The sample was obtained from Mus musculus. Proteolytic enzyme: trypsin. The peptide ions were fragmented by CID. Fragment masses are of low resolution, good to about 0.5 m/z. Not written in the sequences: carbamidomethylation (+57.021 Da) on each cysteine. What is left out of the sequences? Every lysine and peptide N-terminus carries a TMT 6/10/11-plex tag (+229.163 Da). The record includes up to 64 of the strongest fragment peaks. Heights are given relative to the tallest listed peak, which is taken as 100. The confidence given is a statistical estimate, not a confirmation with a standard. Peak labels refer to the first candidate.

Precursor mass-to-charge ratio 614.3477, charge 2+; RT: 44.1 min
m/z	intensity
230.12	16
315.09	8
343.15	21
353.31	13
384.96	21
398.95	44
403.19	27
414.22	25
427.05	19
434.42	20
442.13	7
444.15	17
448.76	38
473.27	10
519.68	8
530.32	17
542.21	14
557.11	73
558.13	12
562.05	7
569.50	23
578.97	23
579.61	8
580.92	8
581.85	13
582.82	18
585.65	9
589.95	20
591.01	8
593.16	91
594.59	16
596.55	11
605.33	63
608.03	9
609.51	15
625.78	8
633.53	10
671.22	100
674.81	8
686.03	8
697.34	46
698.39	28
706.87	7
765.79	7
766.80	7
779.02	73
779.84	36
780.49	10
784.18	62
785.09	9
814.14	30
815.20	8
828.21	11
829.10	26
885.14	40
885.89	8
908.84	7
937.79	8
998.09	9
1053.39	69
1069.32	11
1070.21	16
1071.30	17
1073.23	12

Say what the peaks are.
y4 444.15; y5 557.11; y6 686.03; y8 814.14; y9 885.14; b1 343.15; b2 414.22; b4 542.21; b5 671.22; b6 784.18; b9 1053.39; y4-17 427.05; a1 315.09; precursor-18^2 605.33; y5+i 558.13; b6+i 785.09; y8+i 815.20

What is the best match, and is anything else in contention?
#1 LAGAELPGDR (99%)

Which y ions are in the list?
y4, y5, y6, y8 and y9.

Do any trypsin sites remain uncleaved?
Missed sites: 0.

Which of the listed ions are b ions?
b1, b2, b4, b5, b6 and b9.

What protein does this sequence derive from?
Steryl-sulfatase (Sts, P50427), residues 418 to 427.